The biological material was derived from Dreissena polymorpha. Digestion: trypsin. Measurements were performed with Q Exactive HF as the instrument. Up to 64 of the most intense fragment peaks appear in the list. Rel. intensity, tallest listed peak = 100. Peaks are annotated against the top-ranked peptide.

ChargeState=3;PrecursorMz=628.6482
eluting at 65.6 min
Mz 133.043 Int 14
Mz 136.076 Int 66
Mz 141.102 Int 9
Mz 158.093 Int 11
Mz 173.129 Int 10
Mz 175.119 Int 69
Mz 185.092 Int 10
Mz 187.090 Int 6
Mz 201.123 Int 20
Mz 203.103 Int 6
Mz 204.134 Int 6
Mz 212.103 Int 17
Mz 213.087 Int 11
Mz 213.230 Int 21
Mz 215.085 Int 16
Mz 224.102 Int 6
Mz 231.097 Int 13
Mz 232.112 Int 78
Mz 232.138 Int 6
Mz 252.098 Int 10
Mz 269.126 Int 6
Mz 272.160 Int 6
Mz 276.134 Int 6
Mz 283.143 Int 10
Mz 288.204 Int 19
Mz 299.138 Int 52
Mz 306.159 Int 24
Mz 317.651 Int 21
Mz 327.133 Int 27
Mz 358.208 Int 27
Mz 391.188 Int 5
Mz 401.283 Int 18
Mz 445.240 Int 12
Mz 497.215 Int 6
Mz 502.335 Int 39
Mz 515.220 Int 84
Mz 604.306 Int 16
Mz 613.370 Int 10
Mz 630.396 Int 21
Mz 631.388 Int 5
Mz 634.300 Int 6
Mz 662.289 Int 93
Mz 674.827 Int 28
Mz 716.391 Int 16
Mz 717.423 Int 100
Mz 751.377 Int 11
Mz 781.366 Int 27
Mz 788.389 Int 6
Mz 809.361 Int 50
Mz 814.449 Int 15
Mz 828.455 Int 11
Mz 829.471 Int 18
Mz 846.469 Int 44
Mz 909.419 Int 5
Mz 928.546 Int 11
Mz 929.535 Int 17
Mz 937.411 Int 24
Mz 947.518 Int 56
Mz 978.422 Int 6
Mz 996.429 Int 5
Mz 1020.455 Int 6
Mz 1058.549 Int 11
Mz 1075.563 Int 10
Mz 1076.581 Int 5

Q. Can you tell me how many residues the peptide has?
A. The peptide is 15 residues long.

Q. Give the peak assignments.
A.
  717.423 y6+
  662.289 b5+
  515.220 b4+
  175.119 y1+
  947.518 y8+
  809.361 b6+
  846.469 y7+
  502.335 y4+
  781.366 a6+
  937.411 b7+
  630.396 y5+
  288.204 y2+
  401.283 y3+
  231.097 internal TE
  828.455 y7-H2O+
  1058.549 y9-NH3+
  158.093 y1-NH3+
  213.087 internal TE-H2O
  613.370 y5-NH3+
  1075.563 y9+
  497.215 b4-H2O+
  276.134 internal FQ
  269.126 b2-NH3+
  203.103 internal TE-CO
  1020.455 b8-H2O+
  909.419 a7+

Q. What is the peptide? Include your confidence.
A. ERNDFFQTESQTLLR
Assignment confidence: secure